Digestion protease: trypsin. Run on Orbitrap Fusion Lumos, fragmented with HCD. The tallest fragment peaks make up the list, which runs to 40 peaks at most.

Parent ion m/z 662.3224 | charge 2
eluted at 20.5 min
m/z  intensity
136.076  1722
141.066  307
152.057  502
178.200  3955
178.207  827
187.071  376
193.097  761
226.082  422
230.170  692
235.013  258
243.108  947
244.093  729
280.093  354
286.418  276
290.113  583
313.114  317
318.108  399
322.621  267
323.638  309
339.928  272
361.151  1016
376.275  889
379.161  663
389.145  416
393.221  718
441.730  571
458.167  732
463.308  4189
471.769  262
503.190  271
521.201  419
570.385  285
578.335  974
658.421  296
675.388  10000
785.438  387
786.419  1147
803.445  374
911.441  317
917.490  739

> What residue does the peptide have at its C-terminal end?
Lysine, i.e. K.

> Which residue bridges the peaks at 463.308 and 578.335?
The interval measures 115.027 and matches aspartate (D), residue mass 115.027.

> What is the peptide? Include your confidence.
#1 ADGYNQPDSK[TMT6plex] (prob. 99%)

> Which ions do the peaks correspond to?
675.388 = y4; 463.308 = y2; 136.076 = imm. Y; 786.419 = y5-NH3; 578.335 = y3; 243.108 = NQ internal; 376.275 = y1; 917.490 = y6; 244.093 = b3; 393.221 = y5-H2O++; 230.170 = cleaved tag; 226.082 = b3-H2O; 521.201 = b5; 389.145 = b4-H2O; 785.438 = y5-H2O; 187.071 = b2; 803.445 = y5; 503.190 = b5-H2O

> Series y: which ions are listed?
y1, y2, y3, y4, y5 and y6.

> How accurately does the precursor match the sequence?
A theoretical m/z of 662.3226 puts the error at -0.2 ppm.